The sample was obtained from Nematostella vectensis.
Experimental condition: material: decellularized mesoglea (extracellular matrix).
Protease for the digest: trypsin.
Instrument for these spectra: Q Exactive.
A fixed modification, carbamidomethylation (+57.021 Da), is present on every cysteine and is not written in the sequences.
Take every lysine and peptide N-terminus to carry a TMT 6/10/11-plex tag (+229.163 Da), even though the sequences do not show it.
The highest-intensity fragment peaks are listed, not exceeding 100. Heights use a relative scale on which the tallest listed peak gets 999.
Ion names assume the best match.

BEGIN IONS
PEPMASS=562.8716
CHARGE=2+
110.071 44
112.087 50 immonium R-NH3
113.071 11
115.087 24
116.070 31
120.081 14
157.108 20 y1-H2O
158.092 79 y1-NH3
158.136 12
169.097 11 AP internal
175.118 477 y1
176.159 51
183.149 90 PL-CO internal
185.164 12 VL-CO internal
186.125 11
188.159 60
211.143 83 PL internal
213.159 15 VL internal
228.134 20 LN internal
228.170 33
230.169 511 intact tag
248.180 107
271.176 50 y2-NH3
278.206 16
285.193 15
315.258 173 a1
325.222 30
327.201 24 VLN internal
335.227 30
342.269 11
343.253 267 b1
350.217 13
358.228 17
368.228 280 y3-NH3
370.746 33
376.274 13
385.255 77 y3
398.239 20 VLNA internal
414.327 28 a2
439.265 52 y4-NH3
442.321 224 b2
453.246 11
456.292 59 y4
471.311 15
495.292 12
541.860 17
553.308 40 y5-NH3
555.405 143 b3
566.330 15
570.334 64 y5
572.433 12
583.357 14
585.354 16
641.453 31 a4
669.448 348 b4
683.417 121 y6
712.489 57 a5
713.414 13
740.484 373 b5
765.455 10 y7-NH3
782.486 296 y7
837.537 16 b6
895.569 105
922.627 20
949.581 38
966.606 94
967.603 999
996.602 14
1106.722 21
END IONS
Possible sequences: {"LVLNAPLR": "99%"}
Cleavages seen: 7 of 7
Source protein: MAM domain-containing protein (NEMVEDRAFT_v1g199073, A7RM00)
Residues: 562-569
Species: Nematostella vectensis
Neutral mass: 1123.729 Da
Order not fixed by the main ion series: none